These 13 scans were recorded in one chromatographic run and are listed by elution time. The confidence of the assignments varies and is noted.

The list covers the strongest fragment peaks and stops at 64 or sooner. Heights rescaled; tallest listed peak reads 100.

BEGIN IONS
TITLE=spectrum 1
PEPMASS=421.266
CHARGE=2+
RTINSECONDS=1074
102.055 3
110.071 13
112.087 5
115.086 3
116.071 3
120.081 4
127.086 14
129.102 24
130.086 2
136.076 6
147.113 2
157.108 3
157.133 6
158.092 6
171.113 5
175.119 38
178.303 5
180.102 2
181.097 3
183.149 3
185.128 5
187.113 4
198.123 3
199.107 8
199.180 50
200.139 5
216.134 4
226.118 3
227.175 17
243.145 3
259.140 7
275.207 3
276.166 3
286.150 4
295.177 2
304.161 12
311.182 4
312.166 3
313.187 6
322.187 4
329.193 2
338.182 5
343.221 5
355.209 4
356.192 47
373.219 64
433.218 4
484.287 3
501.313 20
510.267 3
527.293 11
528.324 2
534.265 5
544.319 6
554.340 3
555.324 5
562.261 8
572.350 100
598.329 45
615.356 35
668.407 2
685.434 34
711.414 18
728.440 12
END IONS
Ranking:
#1 [Carbamyl]-ILAKPTR | 90%
Fragment ions:
imm R-17 112.087
a1 129.102
y1-18 157.108
int LA-28 157.133
y1-17 158.092
int PT-28 171.113
y1 175.119
int PT-18 181.097
int LA 185.128
int PT 199.107
int AK 200.139
y2-17 259.140
y2 276.166
y6^2 343.221
y3-18 355.209
y3-17 356.192
y3 373.219
y4-17 484.287
y4 501.313
y5-18 554.340
y5-17 555.324
y5 572.350
y6-17 668.407
y6 685.434

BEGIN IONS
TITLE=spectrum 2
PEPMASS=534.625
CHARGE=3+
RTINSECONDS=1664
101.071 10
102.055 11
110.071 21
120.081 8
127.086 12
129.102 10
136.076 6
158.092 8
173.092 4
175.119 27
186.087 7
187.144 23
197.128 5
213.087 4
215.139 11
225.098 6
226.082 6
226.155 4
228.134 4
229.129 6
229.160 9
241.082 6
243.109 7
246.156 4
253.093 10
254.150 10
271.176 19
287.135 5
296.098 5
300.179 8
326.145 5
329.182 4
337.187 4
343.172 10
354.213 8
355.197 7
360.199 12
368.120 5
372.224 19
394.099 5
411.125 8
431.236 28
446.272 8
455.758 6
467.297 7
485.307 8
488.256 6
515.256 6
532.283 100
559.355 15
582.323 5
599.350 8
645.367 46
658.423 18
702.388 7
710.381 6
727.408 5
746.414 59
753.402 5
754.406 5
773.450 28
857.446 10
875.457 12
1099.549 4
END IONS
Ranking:
#1 [Carbamyl]-VKTLNQETITANAR | 60%
#2 VK[Carbamyl]TLNQETITANAR | 30%
Fragment ions (best match):
imm Q 101.071
imm E 102.055
b2-18^2 127.086
y1-17 158.092
int TA 173.092
y1 175.119
int AN 186.087
int TL-28 187.144
int TL-18 197.128
int TL 215.139
int LN 228.134
y2-17 229.129
int NQ 243.109
y2 246.156
b2-17 254.150
b2 271.176
int TAN 287.135
b5^2 300.179
int TLN 329.182
y3-17 343.172
b3-18 354.213
b3-17 355.197
y3 360.199
b3 372.224
y4 431.236
b4-18 467.297
b4 485.307
y5-17 515.256
y5 532.283
b5-17 582.323
b5 599.350
y6 645.367
b6-17 710.381
b6 727.408
y7 746.414
y8-18 857.446
y8 875.457
y10-18 1099.549

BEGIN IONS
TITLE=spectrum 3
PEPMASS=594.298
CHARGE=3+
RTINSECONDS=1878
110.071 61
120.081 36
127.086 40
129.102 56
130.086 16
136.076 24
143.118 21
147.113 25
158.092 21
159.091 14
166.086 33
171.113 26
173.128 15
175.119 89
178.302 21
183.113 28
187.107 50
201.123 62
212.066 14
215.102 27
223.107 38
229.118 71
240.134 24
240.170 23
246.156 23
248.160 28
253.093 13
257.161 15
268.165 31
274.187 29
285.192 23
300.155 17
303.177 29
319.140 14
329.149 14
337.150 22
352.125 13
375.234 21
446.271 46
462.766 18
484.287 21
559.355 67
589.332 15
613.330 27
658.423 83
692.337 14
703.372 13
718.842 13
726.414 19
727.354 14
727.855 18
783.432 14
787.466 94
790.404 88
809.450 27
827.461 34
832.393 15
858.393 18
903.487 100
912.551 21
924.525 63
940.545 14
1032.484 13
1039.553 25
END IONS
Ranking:
#1 IDVAN[Deamidated]NNDHEVLATVR | 45%
#2 IDVANN[Deamidated]NDHEVLATVR | 25%
#3 IDVANNN[Deamidated]DHEVLATVR | 25%
Fragment ions (best match):
imm H 110.071
y1-17 158.092
y1 175.119
a2 201.123
b2 229.118
y2-17 257.161
y2 274.187
y3 375.234
y4 446.271
y8^2 462.766
y5 559.355
y6 658.423
y13-17^2 718.842
y13^2 727.354
y13^2 isotope 727.855
y7 787.466
y8 924.525
y9 1039.553

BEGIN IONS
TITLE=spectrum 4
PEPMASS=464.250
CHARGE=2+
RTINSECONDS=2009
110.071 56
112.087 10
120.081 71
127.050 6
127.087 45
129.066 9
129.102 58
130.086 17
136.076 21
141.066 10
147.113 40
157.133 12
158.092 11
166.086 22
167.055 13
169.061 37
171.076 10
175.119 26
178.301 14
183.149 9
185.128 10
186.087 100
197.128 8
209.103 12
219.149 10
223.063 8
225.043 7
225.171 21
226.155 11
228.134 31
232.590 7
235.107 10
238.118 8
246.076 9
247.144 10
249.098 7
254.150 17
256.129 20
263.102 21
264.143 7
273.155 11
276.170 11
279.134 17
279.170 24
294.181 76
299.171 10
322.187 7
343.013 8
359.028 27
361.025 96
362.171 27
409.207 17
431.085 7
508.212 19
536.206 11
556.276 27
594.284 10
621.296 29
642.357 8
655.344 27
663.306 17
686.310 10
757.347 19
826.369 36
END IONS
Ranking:
#1 TK[Carbamyl]VFDFK | 85%
Fragment ions:
imm F 120.081
y1-18 129.102
y1-17 130.086
y1 147.113
b2-17 256.129
b2 273.155
y2-18 276.170
y2 294.181
int VFD 362.171
y3 409.207
y4 556.276
y5 655.344

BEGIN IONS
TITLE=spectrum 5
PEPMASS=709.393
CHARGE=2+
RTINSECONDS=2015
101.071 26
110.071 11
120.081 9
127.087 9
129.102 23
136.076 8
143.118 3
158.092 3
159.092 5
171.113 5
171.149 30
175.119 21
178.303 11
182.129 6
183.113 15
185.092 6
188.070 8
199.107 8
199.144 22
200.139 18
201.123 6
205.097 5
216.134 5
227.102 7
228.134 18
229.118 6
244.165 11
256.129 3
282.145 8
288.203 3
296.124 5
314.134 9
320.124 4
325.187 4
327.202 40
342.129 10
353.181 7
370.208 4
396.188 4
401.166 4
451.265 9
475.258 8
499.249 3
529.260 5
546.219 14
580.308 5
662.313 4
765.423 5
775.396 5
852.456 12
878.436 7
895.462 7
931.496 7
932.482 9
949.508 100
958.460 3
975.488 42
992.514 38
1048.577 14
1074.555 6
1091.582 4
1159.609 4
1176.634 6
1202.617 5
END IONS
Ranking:
#1 [Carbamyl]-VVQVPSGKEYIR | 30%
Fragment ions:
imm Q 101.071
imm Y 136.076
y1-17 158.092
y1 175.119
y2 288.203
int QVP 325.187
int VQV 327.202
b3-17 353.181
b3 370.208
y3 451.265
y8^2 475.258
int PSGKE 499.249
y4 580.308
int PSGKEY 662.313
y6 765.423
y7 852.456
y8-18 931.496
y8-17 932.482
y8 949.508
y9 1048.577
y10-17 1159.609
y10 1176.634

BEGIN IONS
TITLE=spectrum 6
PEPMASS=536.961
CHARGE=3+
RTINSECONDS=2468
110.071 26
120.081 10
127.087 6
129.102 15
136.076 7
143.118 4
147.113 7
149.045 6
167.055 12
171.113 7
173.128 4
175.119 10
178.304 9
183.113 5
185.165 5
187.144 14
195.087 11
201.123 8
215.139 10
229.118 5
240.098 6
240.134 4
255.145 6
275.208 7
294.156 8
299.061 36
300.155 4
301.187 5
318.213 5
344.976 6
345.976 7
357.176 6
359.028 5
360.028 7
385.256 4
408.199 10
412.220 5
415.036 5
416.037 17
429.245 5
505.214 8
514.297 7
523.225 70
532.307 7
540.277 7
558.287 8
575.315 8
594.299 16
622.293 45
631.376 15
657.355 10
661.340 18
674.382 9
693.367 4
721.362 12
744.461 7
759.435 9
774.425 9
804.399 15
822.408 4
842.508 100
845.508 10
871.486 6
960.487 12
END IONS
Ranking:
#1 HGVNDVVTLVEQK[Carbamyl]K | 90%
Fragment ions:
imm H 110.071
y1-18 129.102
y1 147.113
b2 195.087
b3 294.156
y2-17 301.187
y2 318.213
int VEQ 357.176
b4 408.199
y3-17 429.245
b5-18 505.214
b5 523.225
y4-17 558.287
y4 575.315
a6 594.299
b6 622.293
y5-17 657.355
y5 674.382
a7 693.367
b7 721.362
b8-18 804.399
b8 822.408
y7-17 871.486

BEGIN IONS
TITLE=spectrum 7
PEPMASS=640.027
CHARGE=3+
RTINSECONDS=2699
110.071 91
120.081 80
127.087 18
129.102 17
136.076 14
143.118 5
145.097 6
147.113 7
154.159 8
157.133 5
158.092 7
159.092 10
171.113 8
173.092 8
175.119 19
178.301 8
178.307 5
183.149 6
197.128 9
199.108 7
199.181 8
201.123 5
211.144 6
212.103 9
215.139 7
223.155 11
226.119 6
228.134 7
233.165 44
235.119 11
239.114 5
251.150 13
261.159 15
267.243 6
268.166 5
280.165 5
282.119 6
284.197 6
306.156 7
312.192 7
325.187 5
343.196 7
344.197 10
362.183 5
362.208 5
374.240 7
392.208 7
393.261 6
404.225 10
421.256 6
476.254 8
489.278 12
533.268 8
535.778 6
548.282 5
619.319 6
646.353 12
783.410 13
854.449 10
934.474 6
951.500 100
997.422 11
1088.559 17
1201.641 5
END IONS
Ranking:
#1 FLTAIGLLHPAHLEAASR at M+1 | 99%
Fragment ions:
imm H 110.071
imm F 120.081
int IG-28 143.118
int TA-28 145.097
y1-17 158.092
int IG 171.113
int TA 173.092
y1 175.119
int LT-18 197.128
int LT 215.139
int LH-28 223.155
a2 233.165
int HP 235.119
int LH 251.150
b2 261.159
int IGL 284.197
int HPA 306.156
int TAIG 343.196
b3-18 344.197
b3 362.208
y7^2 392.208
y4 404.225
int GLLH 421.256
y9^2 476.254
y5 533.268
y10-18^2 535.778
int PAHLE 548.282
int PAHLEA 619.319
y6 646.353
y7 783.410
y8 854.449
y9-17 934.474
y9 951.500
y10 1088.559
y11 1201.641

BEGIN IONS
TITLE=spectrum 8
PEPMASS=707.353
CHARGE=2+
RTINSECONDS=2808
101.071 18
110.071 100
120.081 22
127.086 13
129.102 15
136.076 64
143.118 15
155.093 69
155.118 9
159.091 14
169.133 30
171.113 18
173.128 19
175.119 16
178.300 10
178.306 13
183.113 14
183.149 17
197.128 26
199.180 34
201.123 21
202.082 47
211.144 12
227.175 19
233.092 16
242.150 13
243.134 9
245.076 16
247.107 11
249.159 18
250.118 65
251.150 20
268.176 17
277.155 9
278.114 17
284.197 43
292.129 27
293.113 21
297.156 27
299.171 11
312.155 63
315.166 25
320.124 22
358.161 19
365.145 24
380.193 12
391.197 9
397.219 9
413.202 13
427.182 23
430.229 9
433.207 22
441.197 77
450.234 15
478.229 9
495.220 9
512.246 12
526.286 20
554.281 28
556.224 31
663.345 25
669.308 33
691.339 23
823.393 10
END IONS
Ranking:
#1 LSNYLDPVNELH | 75%
Fragment ions:
imm H 110.071
imm Y 136.076
a2 173.128
b2-18 183.113
b2 201.123
y2-18 251.150
b3-18 297.156
int DPV 312.155
b3 315.166
int SNY 365.145
y3-18 380.193
int NYL 391.197
a4 450.234
b4 478.229
y4-17 495.220
y4 512.246
y6-17 691.339
y7 823.393

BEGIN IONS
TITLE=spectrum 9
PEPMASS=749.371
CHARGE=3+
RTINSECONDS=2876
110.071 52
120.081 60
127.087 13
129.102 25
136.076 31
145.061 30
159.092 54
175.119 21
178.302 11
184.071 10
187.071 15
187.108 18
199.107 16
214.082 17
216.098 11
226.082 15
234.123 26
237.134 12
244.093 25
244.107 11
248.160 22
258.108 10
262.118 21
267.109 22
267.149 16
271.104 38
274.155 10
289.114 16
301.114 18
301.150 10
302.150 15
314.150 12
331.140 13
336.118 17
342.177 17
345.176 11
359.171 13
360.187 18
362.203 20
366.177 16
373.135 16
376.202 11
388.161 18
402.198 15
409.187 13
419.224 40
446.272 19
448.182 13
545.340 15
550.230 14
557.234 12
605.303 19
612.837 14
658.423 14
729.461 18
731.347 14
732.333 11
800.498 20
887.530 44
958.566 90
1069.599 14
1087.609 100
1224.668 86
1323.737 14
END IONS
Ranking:
#1 SGSGVYDGAEVHEASAALVGLTR | 99%
Fragment ions:
imm H 110.071
imm Y 136.076
b2 145.061
y1 175.119
b3-18 214.082
int VH 237.134
int DGA 244.093
int GAE 258.108
int HE 267.109
b4-18 271.104
b4 289.114
int GSGV 301.150
int YDG 336.118
int EVH 366.177
int DGAE 373.135
y4 446.272
y5 545.340
y12^2 612.837
y6 658.423
y7 729.461
y8 800.498
y9 887.530
y10 958.566
y11-18 1069.599
y11 1087.609
y12 1224.668
y13 1323.737

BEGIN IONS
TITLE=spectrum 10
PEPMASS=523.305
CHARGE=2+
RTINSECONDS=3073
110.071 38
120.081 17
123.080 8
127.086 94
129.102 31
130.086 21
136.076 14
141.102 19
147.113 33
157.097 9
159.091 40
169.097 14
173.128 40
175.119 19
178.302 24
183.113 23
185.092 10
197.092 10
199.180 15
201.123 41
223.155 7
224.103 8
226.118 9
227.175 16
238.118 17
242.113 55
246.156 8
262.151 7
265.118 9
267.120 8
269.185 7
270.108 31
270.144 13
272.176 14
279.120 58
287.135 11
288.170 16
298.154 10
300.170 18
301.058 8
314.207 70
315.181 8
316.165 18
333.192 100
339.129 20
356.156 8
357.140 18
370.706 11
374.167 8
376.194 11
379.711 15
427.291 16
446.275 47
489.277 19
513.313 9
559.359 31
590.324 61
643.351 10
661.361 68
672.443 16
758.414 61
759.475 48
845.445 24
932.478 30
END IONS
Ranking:
#1 DK[Carbamyl]SLILWK | 90%
Fragment ions:
y1-18 129.102
y1-17 130.086
y1 147.113
imm W 159.091
b2-17 270.108
b2 287.135
int SLI 314.207
y2-18 315.181
y2-17 316.165
y2 333.192
b3-18 356.156
b3-17 357.140
b3 374.167
int SLIL 427.291
y3 446.275
y4 559.359
y5 672.443
y6 759.475

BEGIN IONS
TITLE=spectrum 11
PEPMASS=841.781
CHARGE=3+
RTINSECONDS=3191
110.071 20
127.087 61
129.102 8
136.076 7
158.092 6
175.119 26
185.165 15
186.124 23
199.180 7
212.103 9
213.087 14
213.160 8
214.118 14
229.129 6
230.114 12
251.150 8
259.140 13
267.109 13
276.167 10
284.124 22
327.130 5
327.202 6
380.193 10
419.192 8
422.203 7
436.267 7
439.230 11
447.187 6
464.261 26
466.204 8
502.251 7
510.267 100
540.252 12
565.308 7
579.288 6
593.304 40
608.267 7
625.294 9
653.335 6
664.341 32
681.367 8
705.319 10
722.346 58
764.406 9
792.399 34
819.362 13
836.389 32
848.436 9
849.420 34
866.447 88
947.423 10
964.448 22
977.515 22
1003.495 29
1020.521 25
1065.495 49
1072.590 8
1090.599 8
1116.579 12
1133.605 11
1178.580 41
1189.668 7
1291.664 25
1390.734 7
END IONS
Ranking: no reliable match

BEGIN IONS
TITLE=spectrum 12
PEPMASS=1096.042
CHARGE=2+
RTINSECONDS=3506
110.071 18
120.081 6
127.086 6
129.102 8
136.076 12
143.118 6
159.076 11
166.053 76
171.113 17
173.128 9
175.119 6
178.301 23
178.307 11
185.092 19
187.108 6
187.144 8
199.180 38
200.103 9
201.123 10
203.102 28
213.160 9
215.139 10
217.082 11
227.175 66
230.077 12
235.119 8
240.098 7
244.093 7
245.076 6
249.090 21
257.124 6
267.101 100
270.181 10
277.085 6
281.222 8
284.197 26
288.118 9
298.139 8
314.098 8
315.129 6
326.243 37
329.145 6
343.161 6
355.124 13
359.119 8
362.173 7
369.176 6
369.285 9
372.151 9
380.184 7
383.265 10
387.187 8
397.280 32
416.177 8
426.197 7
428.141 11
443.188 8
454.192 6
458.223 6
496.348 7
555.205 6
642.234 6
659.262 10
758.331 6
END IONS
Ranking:
#1 LLVAVTDAQQDVNDESIITM[Oxidation] | 90%
Fragment ions:
int VA-28 143.118
y1 166.053
int VA 171.113
int VT-28 173.128
int IT-28 187.144
a2 199.180
int AQ 200.103
int VT 201.123
y2-64 203.102
int LV 213.160
int IT 215.139
int TD 217.082
b2 227.175
int ND 230.077
int QD 244.093
int DE 245.076
y2-18 249.090
int QQ 257.124
y2 267.101
int VAV 270.181
int LVA 284.197
int TDA 288.118
int DAQ 315.129
b3 326.243
int DVN 329.145
int QDV 343.161
int NDE 359.119
y3-18 362.173
a4 369.285
int QQD 372.151
y3 380.184
int LVAV 383.265
int AVTD 387.187
b4 397.280
int TDAQ 416.177
int DAQQ 443.188
b5 496.348

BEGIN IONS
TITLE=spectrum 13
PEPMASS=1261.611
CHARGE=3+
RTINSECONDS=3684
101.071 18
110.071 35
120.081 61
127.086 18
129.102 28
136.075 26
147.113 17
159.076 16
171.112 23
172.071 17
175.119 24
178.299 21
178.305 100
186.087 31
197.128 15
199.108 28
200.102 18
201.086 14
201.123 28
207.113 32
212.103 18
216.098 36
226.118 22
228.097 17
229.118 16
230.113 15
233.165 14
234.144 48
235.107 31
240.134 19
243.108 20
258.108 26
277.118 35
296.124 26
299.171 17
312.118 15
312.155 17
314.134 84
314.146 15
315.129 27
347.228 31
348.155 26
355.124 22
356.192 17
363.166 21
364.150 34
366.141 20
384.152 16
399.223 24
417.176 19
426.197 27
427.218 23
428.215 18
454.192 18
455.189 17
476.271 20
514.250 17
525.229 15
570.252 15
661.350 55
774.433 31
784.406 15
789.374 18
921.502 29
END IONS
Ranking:
#1 GTSFEAASVEGGSAAQENVAAGNLPTDLSQFLGQELSK at M+2 | 55%
Fragment ions:
imm Q 101.071
imm F 120.081
y1-18 129.102
y1 147.113
b2 159.076
b3-18 228.097
y2 234.144
y3 347.228
y4 476.271
y6 661.350
y7 774.433
y8 921.502

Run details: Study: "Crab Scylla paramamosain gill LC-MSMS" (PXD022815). Sample source (organism): Scylla paramamosain. The proteins underwent trypsin digestion. Fragmentation: HCD; instrument: Orbitrap Fusion Lumos.